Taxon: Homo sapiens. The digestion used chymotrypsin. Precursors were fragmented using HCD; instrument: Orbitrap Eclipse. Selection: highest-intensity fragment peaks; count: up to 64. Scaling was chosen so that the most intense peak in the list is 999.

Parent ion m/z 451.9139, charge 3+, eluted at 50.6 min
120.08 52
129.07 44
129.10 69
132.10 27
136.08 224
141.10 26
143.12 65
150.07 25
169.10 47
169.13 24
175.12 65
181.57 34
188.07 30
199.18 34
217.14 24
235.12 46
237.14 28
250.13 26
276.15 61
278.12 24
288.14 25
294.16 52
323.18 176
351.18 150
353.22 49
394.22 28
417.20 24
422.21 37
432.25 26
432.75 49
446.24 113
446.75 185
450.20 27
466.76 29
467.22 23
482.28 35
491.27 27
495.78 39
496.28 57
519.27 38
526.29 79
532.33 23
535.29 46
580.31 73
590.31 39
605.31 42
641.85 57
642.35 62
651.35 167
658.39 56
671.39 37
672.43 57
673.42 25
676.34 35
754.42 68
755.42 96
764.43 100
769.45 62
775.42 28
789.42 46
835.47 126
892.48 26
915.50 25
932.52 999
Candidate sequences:
#1 AGGVHPAIALREY (confidence 0.99)
Modified residues: none | Elemental formula: C61H96N18O17 | Error: -0.2 ppm | Bond coverage: 9 of 12 | Protein: RNA-binding protein RO60 (RO60, P10155) | Location: 474-486 | Protein's organism: Homo sapiens
Annotation: 129.07 is b2; 136.08 is immonium Y; 141.10 is int. PA-CO; 169.10 is int. PA; 235.12 is int. HP; 237.14 is int. VH; 294.16 is int. GVH; 351.18 is int. GGVH; 353.22 is int. PAIA; 394.22 is a5; 422.21 is b5; 446.24 is prec-NH3 3+; 450.20 is y3-NH3; 466.76 is y8 2+; 467.22 is y3; 491.27 is a6; 519.27 is b6; 526.29 is y9-H2O 2+; 535.29 is y9 2+; 580.31 is y4; 590.31 is b7; 641.85 is y12 2+; 642.35 is y12 2+ iso1; 651.35 is y5; 764.43 is y6; 835.47 is y7; 915.50 is y8-NH3; 932.52 is y8